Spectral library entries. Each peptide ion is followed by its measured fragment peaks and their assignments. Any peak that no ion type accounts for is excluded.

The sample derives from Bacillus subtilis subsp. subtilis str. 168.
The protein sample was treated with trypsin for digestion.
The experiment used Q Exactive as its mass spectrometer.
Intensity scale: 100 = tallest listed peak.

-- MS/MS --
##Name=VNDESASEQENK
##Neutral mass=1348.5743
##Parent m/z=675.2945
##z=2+
# mass	height [%]	ion
129.103	20	y1-18
130.088	5	y1-17
147.113	15	y1
186.125	17	a2
197.093	37	b2-17
199.071	8	int ES-18
214.119	88	b2
217.082	13	int ES
230.078	35	int ND
245.077	19	int DE
261.156	40	y2
312.119	20	b3-17
329.146	56	b3
359.120	18	int NDE
372.190	15	y3-18
390.197	13	y3
441.162	6	b4-17
501.232	5	y4-17
518.259	19	y4
647.300	7	y5
717.313	8	y6-17
734.331	71	y6
805.369	49	y7
892.402	100	y8
1021.441	27	y9
1119.435	6	y10-17
1136.474	91	y10
1250.514	19	y11
Confidence: secure

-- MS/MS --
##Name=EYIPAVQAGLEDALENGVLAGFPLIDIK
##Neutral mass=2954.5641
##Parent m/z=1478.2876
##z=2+
# mass	height [%]	ion
129.103	9	y1-18
141.103	12	int PA-28
147.113	12	y1
169.097	49	int PA
211.144	8	int IP
260.197	28	y2
265.119	13	a2
268.165	37	int PAV
275.103	6	b2-18
293.113	37	b2
324.230	5	int PLI
375.224	30	y3
396.223	44	int PAVQ
406.197	8	b3
439.254	33	int PLID
467.263	12	int PAVQA
488.307	9	y4
552.340	5	int PLIDI
556.276	6	b5-18
574.288	4	b5
673.354	7	b6
698.446	100	y6
801.414	5	b7
845.512	12	y7
902.532	44	y8
973.574	25	y9
1086.656	32	y10
1242.738	12	y12
1356.784	23	y13
1485.821	14	y14
1598.900	4	y15
Confidence: secure